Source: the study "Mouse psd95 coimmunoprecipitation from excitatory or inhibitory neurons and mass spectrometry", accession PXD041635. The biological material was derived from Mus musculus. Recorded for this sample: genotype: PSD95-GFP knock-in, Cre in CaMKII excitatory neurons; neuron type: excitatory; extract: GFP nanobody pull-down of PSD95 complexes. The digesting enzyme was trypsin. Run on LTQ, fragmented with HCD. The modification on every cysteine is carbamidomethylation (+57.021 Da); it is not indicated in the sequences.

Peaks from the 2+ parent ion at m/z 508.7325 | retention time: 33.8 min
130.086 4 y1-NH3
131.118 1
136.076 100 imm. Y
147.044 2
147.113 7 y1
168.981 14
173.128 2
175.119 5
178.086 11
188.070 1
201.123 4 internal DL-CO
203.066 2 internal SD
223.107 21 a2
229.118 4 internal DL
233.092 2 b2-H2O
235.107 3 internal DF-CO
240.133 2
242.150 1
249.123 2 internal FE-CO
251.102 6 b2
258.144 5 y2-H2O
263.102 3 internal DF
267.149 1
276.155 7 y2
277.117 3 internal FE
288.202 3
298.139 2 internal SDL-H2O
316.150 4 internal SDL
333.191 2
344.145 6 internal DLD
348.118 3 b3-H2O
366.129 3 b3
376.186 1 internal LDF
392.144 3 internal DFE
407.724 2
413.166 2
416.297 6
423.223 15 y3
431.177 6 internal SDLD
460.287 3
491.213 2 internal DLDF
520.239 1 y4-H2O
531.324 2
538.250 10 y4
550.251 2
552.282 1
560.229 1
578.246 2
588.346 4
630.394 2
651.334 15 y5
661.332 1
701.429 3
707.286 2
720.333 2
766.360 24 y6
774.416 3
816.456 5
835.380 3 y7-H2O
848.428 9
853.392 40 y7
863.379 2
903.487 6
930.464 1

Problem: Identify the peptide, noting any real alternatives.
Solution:
1) YSDLDFEK: high, 99%

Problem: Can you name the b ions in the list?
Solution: b2 and b3.

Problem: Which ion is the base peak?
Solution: For m/z 136.076, the assignment is imm. Y: the immonium ion of tyrosine.

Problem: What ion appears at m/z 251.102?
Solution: m/z 251.102, ion b2, the first 2 residues (YS), charge 1+.

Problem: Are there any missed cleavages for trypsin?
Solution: None were missed.